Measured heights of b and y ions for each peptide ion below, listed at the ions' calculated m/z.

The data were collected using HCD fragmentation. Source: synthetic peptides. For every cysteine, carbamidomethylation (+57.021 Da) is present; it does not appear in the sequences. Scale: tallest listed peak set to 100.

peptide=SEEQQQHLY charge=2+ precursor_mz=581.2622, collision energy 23
182.081:16 [y1]
217.082:97 [b2]
295.165:14 [y2]
346.124:32 [b3]
408.704:4 [y6++]
432.224:34 [y3]
434.183:13 [b7++]
473.225:45 [y7++]
474.183:18 [b4]
490.725:28 [b8++]
537.746:9 [y8++]
560.283:35 [y4]
602.242:14 [b5]
688.341:45 [y5]
730.300:9 [b6]
816.400:41 [y6]
867.359:16 [b7]
945.442:100 [y7]
980.443:10 [b8]

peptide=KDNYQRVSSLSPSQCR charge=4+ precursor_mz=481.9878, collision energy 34
175.119:38 [y1]
244.129:12 [b2]
324.150:81 [y5++]
325.151:6 [b5++]
331.170:2 [b8+++]
335.150:18 [y2]
367.666:4 [y6++]
403.201:9 [b6++]
452.735:5 [b7++]
459.237:3 [b12+++]
463.208:43 [y3]
496.251:13 [b8++]
539.767:66 [b9++]
550.240:100 [y4]
596.309:40 [b10++]
639.826:30 [b11++]
647.293:96 [y5]
649.294:6 [b5]
734.325:6 [y6]
991.496:3 [b8]
1078.528:4 [b9]

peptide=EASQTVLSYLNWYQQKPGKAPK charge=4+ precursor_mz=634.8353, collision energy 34
147.113:45 [y1]
201.087:16 [b2]
244.166:85 [y2]
315.203:40 [y3]
416.178:4 [b4]
444.247:7 [y11+++]
491.296:7 [y9++]
500.319:6 [y5]
517.225:23 [b5]
572.827:42 [y10++]
574.310:7 [y14+++]
597.372:92 [y6]
603.321:5 [y15+++]
616.294:20 [b6]
665.867:52 [y11++]
722.888:100 [y12++]
725.467:17 [y7]
729.378:15 [b7]
741.380:8 [b19+++]
779.430:54 [y13++]
816.410:7 [b8]
860.962:27 [y14++]
904.478:51 [y15++]
961.020:31 [y16++]
981.584:15 [y9]
1144.647:17 [y10]

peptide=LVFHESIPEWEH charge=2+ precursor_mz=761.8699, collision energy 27
156.077:68 [y1]
213.160:14 [b2]
285.119:16 [y2]
360.228:3 [b3]
449.209:2 [y7++]
471.199:18 [y3]
497.287:19 [b4]
582.259:49 [y9++]
600.241:3 [y4]
626.330:32 [b5]
655.794:68 [y10++]
697.294:100 [y5]
705.328:9 [y11++]
713.362:20 [b6]
810.378:11 [y6]
826.446:49 [b7]
897.410:30 [y7]
1026.453:37 [y8]
1052.541:14 [b9]
1163.512:17 [y9]
1238.620:11 [b10]
1310.580:9 [y10]
1367.663:26 [b11]

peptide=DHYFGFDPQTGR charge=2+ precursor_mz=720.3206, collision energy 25
175.119:1 [y1]
232.140:3 [y2]
253.093:100 [b2]
333.188:3 [y3]
416.156:81 [b3]
461.247:1 [y4]
558.299:99 [y5]
563.225:22 [b4]
594.278:2 [y10++]
620.246:8 [b5]
662.807:19 [y11++]
673.326:13 [y6]
767.315:10 [b6]
820.395:11 [y7]
877.416:57 [y8]
882.342:35 [b7]
1024.485:78 [y9]
1107.453:2 [b9]
1187.548:75 [y10]
1208.501:1 [b10]
1265.522:1 [b11]

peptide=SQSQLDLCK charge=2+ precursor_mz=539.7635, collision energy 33
147.113:18 [y1]
216.098:100 [b2]
303.130:10 [b3]
307.143:54 [y2]
420.228:31 [y3]
431.188:1 [b4]
535.254:36 [y4]
544.273:2 [b5]
648.339:37 [y5]
659.299:1 [b6]
776.397:15 [y6]
863.429:100 [y7]

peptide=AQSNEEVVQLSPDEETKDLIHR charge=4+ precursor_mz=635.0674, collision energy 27
175.119:4 [y1]
200.103:12 [b2]
287.135:1 [b3]
312.178:3 [y2]
401.178:1 [b4]
425.262:2 [y3]
441.761:1 [y7++]
451.565:12 [y11+++]
480.576:5 [y12+++]
506.283:1 [y8++]
518.270:2 [y13+++]
530.221:6 [b5]
538.346:4 [y4]
560.957:5 [y14+++]
570.804:6 [y9++]
593.979:6 [y15+++]
628.318:5 [y10++]
653.373:3 [y5]
659.263:22 [b6]
676.844:83 [y11++]
720.360:100 [y12++]
758.332:40 [b7]
776.902:84 [y13++]
780.056:2 [y20+++]
781.468:1 [y6]
840.931:47 [y14++]
857.400:10 [b8]
882.516:3 [y7]
890.465:22 [y15++]
940.000:4 [y16++]
985.458:10 [b9]
1004.521:2 [y17++]
1011.558:1 [y8]
1069.042:1 [y18++]
1098.543:1 [b10]
1140.601:1 [y9]
1255.628:1 [y10]
1352.680:2 [y11]

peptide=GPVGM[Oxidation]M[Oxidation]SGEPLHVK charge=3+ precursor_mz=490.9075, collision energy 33
147.113:14 [y1]
155.081:55 [b2]
192.124:2 [y3++]
246.181:13 [y2]
254.150:12 [b3]
297.192:51 [y5++]
311.171:3 [b4]
383.240:28 [y3]
433.740:2 [y8++]
458.207:14 [b5]
496.324:12 [y4]
507.258:8 [y9++]
580.776:4 [y10++]
593.377:100 [y5]
605.242:3 [b6]
609.286:14 [y11++]
613.271:1 [b12++]
658.820:9 [y12++]
692.274:3 [b7]
722.420:5 [y6]
749.296:9 [b8]
779.441:17 [y7]
866.473:12 [y8]
878.338:3 [b9]
1013.508:5 [y9]
1088.475:1 [b11]

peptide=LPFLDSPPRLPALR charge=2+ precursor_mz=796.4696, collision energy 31
175.119:21 [y1]
211.144:4 [b2]
288.203:1 [y2]
358.213:6 [b3]
456.293:4 [y4]
460.295:5 [y8++]
471.297:2 [b4]
503.811:100 [y9++]
561.325:1 [y10++]
569.377:2 [y5]
586.324:7 [b5]
617.867:2 [y11++]
652.872:2 [b12++]
673.356:3 [b6]
691.401:3 [y12++]
739.928:7 [y13++]
919.584:3 [y8]
1006.616:7 [y9]
1023.562:2 [b9]
1136.646:2 [b10]
1417.820:9 [b13]

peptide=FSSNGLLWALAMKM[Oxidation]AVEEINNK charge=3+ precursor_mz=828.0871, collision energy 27
147.113:16 [y1]
235.108:56 [b2]
261.156:19 [y2]
596.306:23 [y10++]
617.325:15 [y5]
661.826:22 [y11++]
697.344:25 [y12++]
746.368:24 [y6]
789.405:54 [y14++]
845.436:17 [y7]
882.445:79 [y15++]
916.473:20 [y8]
938.987:100 [y16++]
995.529:28 [y17++]
1024.039:36 [y18++]
1063.509:19 [y9]
1124.577:79 [y20++]
1168.093:30 [y21++]
1168.574:58 [b21++]
1393.681:27 [y12]

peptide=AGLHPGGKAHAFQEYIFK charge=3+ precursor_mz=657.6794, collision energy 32
129.066:3 [b2]
147.113:45 [y1]
204.136:2 [y3++]
242.150:5 [b3]
294.181:68 [y2]
379.209:82 [b4]
407.265:12 [y3]
463.751:12 [b10++]
476.262:2 [b5]
499.270:12 [b11++]
523.271:2 [y8++]
533.283:2 [b6]
570.329:11 [y4]
572.804:7 [b12++]
590.305:3 [b7]
591.801:8 [y9++]
627.319:5 [y10++]
636.833:13 [b13++]
691.367:2 [y11++]
699.371:6 [y5]
701.355:37 [b14++]
718.399:6 [b8]
719.878:5 [y12++]
748.388:13 [y13++]
782.886:34 [b15++]
796.915:100 [y14++]
827.430:9 [y6]
839.428:14 [b16++]
865.444:7 [y15++]
912.963:3 [b17++]
950.497:2 [y17++]
974.498:17 [y7]
1045.535:17 [y8]
1182.594:8 [y9]
1253.631:5 [y10]
1272.660:2 [b13]

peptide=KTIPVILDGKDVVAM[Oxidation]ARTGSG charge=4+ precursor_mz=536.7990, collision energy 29
163.071:12 [y2]
230.150:3 [b2]
321.140:5 [y4]
343.234:22 [b3]
348.161:8 [y7++]
383.679:19 [y8++]
433.213:3 [y9++]
440.287:16 [b4]
477.242:15 [y5]
539.355:100 [b5]
548.279:45 [y6]
590.850:19 [b11++]
601.321:5 [y18+++]
604.309:7 [y12++]
632.819:32 [y13++]
640.385:44 [b12++]
652.439:48 [b6]
661.375:8 [b19+++]
690.333:87 [y14++]
695.314:36 [y7]
725.437:6 [b14++]
746.875:78 [y15++]
765.523:6 [b7]
766.351:47 [y8]
803.417:19 [y16++]
865.420:14 [y9]
964.488:5 [y10]
1079.515:7 [y11]

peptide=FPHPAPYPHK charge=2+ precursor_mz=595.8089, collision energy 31
147.113:9 [y1]
245.128:5 [b2]
284.172:6 [y2]
321.174:2 [y5++]
381.224:30 [y3]
382.187:31 [b3]
405.219:17 [y7++]
473.748:100 [y8++]
479.240:2 [b4]
522.275:8 [y9++]
550.277:2 [b5]
641.341:25 [y5]
712.378:16 [y6]
809.430:79 [y7]
907.446:2 [b8]
946.489:10 [y8]
1044.505:3 [b9]